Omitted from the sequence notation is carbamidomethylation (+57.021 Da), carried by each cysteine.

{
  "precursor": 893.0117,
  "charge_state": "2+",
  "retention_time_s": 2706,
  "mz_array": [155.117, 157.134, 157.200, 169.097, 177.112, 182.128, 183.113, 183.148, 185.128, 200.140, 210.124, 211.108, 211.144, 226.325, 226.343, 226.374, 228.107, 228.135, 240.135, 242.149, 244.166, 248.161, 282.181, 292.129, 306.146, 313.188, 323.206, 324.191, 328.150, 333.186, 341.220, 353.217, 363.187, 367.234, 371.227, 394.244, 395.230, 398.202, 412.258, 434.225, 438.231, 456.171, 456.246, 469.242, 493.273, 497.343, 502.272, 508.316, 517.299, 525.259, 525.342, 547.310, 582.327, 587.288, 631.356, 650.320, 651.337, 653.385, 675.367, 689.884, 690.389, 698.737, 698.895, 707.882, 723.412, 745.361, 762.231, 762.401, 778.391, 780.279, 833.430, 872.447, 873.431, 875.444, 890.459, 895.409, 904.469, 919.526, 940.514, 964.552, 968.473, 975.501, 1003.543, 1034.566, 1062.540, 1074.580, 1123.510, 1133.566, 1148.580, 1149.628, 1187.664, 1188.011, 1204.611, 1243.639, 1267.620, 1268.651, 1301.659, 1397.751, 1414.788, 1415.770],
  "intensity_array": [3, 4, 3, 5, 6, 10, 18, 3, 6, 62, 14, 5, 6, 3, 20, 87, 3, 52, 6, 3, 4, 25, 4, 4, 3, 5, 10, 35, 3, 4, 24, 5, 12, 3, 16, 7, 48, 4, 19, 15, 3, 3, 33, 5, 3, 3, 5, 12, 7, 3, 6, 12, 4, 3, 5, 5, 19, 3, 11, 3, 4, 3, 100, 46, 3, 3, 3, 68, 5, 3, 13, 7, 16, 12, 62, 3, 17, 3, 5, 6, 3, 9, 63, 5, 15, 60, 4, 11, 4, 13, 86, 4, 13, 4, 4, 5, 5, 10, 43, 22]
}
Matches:
1. LEKQVLALQSQLADTK (99%)
Modifications: none; Molecular formula: C78H137N21O26; Theoretical neutral mass: 1784.0044 Da; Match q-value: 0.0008; Protein match: Myosin-10 (MYH10, P35580); Residues the ladder does not order: L1-K3, Q4-V5, T15-K16
Ions assigned: 698.895 -> y13-H2O++ | 1187.664 -> y11 | 762.401 -> y7 | 1003.543 -> y9 | 200.140 -> internal QV-CO | 890.459 -> y8 | 1074.580 -> y10 | 228.135 -> internal QV | 1414.788 -> y13 | 248.161 -> y2 | 341.220 -> internal QVL | 412.258 -> internal QVLA | 371.227 -> b3 | 873.431 -> y8-NH3 | 434.225 -> y4 | 547.310 -> y5 | 363.187 -> y3 | 675.367 -> y6 | 872.447 -> y8-H2O | 185.128 -> internal LA | 313.188 -> internal ALQ | 353.217 -> b3-H2O | 502.272 -> y9++ | 157.134 -> internal LA-CO | 493.273 -> y9-H2O++ | 242.149 -> internal LQ

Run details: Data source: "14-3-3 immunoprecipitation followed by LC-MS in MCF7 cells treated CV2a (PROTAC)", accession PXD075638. Organism of origin: Homo sapiens. Sample details: strain: MCF7; material: cells; extract: pan-14-3-3 immunoprecipitation. Proteins were digested with trypsin. Fragmentation: HCD; instrument: Orbitrap Exploris 480.